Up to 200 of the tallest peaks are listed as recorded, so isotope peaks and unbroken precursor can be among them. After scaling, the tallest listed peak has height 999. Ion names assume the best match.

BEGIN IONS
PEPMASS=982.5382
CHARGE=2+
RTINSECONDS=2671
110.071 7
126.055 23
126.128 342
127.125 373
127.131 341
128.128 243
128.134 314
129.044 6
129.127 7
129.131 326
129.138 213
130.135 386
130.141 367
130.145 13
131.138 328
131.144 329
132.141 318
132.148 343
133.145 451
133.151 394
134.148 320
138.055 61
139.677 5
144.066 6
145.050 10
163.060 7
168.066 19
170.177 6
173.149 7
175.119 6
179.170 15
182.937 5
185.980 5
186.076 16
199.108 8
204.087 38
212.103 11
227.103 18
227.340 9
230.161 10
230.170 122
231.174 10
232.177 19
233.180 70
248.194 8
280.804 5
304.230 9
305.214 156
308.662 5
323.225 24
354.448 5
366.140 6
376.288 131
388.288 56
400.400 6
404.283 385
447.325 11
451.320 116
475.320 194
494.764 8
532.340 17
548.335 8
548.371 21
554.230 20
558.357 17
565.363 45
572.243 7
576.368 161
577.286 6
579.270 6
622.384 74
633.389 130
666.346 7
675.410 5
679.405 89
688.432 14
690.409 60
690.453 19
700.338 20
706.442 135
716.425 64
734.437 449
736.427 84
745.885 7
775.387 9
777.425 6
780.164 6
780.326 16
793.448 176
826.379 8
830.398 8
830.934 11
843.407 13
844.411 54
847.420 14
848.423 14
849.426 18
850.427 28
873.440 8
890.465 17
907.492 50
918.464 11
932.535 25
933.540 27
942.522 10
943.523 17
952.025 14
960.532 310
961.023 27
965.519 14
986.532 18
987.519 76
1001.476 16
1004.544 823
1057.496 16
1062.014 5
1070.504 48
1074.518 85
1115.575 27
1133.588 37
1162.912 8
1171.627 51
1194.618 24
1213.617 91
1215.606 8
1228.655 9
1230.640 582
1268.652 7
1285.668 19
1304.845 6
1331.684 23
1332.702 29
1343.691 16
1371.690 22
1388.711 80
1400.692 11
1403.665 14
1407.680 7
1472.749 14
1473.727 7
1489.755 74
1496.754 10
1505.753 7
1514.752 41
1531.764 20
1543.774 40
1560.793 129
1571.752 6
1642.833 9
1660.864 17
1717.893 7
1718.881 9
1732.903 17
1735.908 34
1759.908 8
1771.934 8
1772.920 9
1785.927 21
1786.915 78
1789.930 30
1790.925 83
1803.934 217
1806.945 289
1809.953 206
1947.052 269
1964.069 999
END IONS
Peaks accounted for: 451.320 (y1 +K(+304.21)), 565.363 (y2 +N), 622.384 (y3 +G), 679.405 (y4 +G), 736.427 (y5 +G), 793.448 (y6 +G), 907.492 (y7 +N), 1004.544 (y8 +P), 1133.588 (y9 +E), 1230.640 (y10 +P), 1331.684 (y11 +T), 666.346 (y11^2), 1388.711 (y12 +G), 1489.755 (y13 +T), 1560.793 (y14 +A), 404.283 (b1 +(+304.21)-V), 475.320 (b2 +A), 576.368 (b3 +T), 633.389 (b4 +G), 734.437 (b5 +T), 960.532 (b7 +PE), 1171.627 (b9 +PN), 1228.655 (b10 +G), 1285.668 (b11 +G), 548.335 (y2-17), 890.465 (y7-17), 987.519 (y8-17), 1115.575 (y9-18), 1213.617 (y10-17), 1371.690 (y12-17), 1543.774 (y14-17), 558.357 (b3-18), 716.425 (b5-18), 942.522 (b7-18), 1268.652 (b11-17), 376.288 (a1), 447.325 (a2), 548.371 (a3), 706.442 (a5), 932.535 (a7), 1964.069 (p), 199.108 (TP internal), 212.103 (PN internal), 227.103 (PE internal), 305.214 (cleaved tag), 126.128 (reporter ion), 127.125 (reporter ion), 127.131 (reporter ion), 128.128 (reporter ion), 128.134 (reporter ion), 129.127 (reporter ion), 129.131 (reporter ion), 129.138 (reporter ion), 130.135 (reporter ion), 130.141 (reporter ion), 130.145 (reporter ion), 131.138 (reporter ion), 131.144 (reporter ion), 132.141 (reporter ion), 132.148 (reporter ion), 133.145 (reporter ion), 133.151 (reporter ion), 134.148 (reporter ion), 933.540 (a7 iso1)
Potential peptides:
  (+304.21)-VATGTPEPNGGGGNK(+304.21) [99%]
Monoisotopic mass: 1963.0620 Da
Precursor mass error: -0.1 ppm
Bond coverage: 14 of 14
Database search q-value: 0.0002
Precursor neutral mass: 1963.062 Da
Order taken from the database: none

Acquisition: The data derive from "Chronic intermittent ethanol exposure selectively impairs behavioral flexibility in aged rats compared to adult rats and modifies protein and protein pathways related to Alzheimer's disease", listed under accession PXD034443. The biological material was derived from Rattus norvegicus. Sample conditions: material: hippocampus; time: young adult (8 weeks old at start); tmt mix: ethanol gavage and water gavage rats; fraction: 1. Proteins were subjected to digestion with trypsin. Spectrometer: Q Exactive HF.